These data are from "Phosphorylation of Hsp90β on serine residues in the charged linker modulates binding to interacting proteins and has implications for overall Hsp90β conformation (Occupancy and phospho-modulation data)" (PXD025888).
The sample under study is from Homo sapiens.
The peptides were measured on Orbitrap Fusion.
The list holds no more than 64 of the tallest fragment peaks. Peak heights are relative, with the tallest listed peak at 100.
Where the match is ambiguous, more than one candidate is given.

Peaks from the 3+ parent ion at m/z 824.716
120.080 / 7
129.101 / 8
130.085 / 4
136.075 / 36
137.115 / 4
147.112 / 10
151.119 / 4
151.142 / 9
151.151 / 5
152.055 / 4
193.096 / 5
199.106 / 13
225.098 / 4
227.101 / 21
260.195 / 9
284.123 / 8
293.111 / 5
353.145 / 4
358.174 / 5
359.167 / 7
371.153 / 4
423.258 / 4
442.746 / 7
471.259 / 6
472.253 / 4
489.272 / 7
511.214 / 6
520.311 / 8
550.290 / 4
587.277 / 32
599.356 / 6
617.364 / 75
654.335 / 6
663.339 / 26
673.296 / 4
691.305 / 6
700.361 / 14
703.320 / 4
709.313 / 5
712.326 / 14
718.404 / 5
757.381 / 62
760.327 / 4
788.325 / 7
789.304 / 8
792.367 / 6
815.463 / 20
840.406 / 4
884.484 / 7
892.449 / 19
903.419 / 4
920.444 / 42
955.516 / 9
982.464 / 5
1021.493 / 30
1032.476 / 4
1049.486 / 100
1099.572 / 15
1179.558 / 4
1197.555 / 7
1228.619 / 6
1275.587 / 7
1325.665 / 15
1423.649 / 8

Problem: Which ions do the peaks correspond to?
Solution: 1049.486 [b9], 617.364 [y5], 757.381 [b7], 920.444 [b8], 136.075 [immonium Y], 587.277 [b5], 1021.493 [a9], 663.339 [y13-H3PO4^2+], 227.101 [EP internal], 815.463 [y7], 892.449 [a8], 1325.665 [y13-H3PO4], 1099.572 [y11-H3PO4], 712.326 [y13^2+], 700.361 [b6], 199.106 [PT internal], 147.112 [y1], 955.516 [y9-H3PO4], 260.195 [y2], 1423.649 [y13], 520.311 [y4], 284.123 [PEG internal], 129.101 [y1-H2O], 1275.587 [b11], 1197.555 [y11], 442.746 [y8-H3PO4^2+], 359.167 [b3], 884.484 [y8-H3PO4], 471.259 [PPYL internal], 1228.619 [y12-H3PO4], 982.464 [y8], 358.174 [PPY internal], 718.404 [y6], 293.111 [YE internal], 550.290 [y11-H3PO4^2+], 130.085 [y1-NH3], 903.419 [b8-NH3], 703.320 [y13-H2O^2+], 371.153 [PEGS internal], 423.258 [y3], 472.253 [b4]

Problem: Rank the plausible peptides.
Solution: RSDLDLGYEPEGSAS(+79.97)PTPPYLK
Confidence: almost certain, 99%

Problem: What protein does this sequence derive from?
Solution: Axin-1 (AXIN1, O15169), residues 63 to 84.

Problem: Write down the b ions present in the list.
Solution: b3, b4, b5, b6, b7, b8, b9 and b11.